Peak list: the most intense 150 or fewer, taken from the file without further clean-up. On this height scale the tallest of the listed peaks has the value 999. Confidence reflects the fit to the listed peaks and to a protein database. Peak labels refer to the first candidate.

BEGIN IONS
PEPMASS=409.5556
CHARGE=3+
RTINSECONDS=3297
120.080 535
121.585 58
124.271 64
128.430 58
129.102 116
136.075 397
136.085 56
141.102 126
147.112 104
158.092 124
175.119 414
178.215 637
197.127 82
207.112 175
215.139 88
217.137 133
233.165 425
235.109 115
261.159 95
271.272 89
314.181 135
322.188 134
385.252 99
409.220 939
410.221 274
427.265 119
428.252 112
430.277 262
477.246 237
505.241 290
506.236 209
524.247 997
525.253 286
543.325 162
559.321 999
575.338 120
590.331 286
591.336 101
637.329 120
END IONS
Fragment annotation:
mz,ion
120.080,imm F
136.075,imm Y
158.092,y1-NH3
175.119,y1
207.112,int AY-CO
235.109,int AY
314.181,int K(+114.04)A
322.188,y2
427.265,b3
477.246,int K(+114.04)AY
506.236,y4-H2O
524.247,y4
525.253,y4 M+1
590.331,b4
591.336,b4 M+1
637.329,y5
Likeliest peptide: IK(+114.04)AYIDSFR
Est. probability: 0.98
Elemental formula: C56H87N15O16
Precursor mass error: -0.4 ppm
Explained intensity: 45%
Protein: Aspartate--tRNA ligase, cytoplasmic (DARS1, P14868)
Taxon: Homo sapiens
Order taken from the database: I1-A3, D6-S7

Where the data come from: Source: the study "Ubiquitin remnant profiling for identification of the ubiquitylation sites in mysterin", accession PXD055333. The sample analysed here came from Homo sapiens. Sample details: strain: HEK293T; material: cells; extract: K-ε-GG ubiquitin remnant peptide enrichment. The digesting enzyme was trypsin. Mass spectrometer Orbitrap Fusion Lumos, fragmentation HCD.